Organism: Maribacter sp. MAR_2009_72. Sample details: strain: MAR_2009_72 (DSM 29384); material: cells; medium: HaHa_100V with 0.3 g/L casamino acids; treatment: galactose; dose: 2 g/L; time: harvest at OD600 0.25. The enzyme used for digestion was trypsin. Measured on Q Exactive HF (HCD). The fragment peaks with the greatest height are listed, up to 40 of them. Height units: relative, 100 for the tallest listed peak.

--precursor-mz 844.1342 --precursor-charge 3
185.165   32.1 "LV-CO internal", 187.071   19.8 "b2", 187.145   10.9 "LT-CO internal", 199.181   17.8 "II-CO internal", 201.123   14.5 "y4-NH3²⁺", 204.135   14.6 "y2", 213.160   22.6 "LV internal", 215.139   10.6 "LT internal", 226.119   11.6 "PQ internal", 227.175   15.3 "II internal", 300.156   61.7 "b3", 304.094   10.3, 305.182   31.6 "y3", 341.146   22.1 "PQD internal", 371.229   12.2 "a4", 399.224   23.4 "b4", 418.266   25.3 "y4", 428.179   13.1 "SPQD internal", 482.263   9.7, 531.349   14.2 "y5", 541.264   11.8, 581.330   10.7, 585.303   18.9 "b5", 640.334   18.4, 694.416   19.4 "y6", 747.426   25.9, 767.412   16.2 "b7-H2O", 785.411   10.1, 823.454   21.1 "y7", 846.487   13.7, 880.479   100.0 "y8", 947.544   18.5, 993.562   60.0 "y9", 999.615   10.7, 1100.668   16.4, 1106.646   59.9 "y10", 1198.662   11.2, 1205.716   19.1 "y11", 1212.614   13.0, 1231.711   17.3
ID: GELVWTVSPQDLVIIGEYLLTGK (0.99)
Elemental formula: C118H188N26O35
Monoisotopic mass: 2529.3730 Da
Precursor mass error: +3.1 ppm
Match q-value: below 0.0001
Residues whose order the peaks leave open: G1-E2, T6-L12, G22-K23